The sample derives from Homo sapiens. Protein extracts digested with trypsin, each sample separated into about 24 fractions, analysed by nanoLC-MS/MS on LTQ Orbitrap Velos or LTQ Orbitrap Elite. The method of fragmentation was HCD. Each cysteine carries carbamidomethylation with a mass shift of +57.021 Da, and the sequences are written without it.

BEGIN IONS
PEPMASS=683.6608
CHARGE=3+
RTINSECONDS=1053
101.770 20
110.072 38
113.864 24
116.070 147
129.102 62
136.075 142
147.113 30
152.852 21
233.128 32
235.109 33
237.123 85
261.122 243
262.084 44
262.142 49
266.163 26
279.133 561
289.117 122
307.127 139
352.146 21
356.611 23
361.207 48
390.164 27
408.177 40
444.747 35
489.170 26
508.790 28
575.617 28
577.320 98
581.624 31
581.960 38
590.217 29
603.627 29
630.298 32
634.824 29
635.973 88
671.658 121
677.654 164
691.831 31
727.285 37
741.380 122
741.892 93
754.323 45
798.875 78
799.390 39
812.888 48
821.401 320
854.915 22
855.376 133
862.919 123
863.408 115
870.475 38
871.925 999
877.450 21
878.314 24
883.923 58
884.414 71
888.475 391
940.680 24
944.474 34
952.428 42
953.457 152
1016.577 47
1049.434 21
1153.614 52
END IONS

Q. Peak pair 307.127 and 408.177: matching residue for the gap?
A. gap=101.050; residue=threonine (T); residue mass=101.048

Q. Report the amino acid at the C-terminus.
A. That is lysine (K).

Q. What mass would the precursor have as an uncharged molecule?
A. The m/z less the proton mass (1.00728), all multiplied by 3, is 2047.961 Da.

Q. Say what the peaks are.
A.
147.113 → y1 +K
262.142 → y2 +D
361.207 → y3 +V
888.475 → y8
444.747 → y8++
1016.577 → y9 +K
508.790 → y9++
1153.614 → y10 +H
577.320 → y10++
634.824 → y11++ +D
741.380 → y13++ +NV
821.401 → y14++ +C
871.925 → y15++ +T
581.624 → y15+++
953.457 → y16++ +Y
635.973 → y16+++
307.127 → b2 +(ac)-TY
408.177 → b3 +T
129.102 → y1-H2O
870.475 → y8-H2O
812.888 → y14-NH3++
862.919 → y15-H2O++
863.408 → y15-NH3++
289.117 → b2-H2O
390.164 → b3-H2O
116.070 → a1
279.133 → a2
677.654 → prec-H2O+++
262.084 → int(TC)
266.163 → int(HK)
110.072 → immonium H
136.075 → immonium Y
581.960 → y15+++ 13C

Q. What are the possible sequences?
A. {"(ac)-TYTCNVDHKPSNTKVDK": "99%"}